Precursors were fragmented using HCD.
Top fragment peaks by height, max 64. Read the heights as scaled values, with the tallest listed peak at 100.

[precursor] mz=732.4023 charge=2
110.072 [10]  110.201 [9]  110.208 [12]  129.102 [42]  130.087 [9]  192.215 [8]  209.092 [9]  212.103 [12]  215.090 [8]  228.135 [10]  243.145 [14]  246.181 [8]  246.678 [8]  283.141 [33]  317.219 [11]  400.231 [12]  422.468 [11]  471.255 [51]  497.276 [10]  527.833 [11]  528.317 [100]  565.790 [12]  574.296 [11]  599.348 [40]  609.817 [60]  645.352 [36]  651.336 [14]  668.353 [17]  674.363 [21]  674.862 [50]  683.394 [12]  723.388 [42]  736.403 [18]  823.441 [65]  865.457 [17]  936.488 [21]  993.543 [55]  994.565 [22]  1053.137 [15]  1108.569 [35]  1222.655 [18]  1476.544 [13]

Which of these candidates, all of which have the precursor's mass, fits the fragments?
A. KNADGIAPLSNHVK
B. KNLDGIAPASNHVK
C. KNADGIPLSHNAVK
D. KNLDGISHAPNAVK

D; KNLDGISHAPNAVK. Matches among the b and y ions: 5 for A, 9 for B, 6 for C and 16 for D.

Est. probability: 99%
Annotated peaks: y2 246.181, y3 317.219, y5 528.317, y6 599.348, y7 736.403, y8 823.441, y10 993.543, y10++ 497.276, y11 1108.569, y13++ 668.353, b2 243.145, b4 471.255, b8 865.457, b9 936.488, b11++ 574.296, b12++ 609.817, y1-H2O 129.102, y1-NH3 130.087, b11-NH3++ 565.790, parent-H2O++ 723.388, int(PN) 212.103, int(NL) 228.135, int(APN) 283.141, immonium H 110.072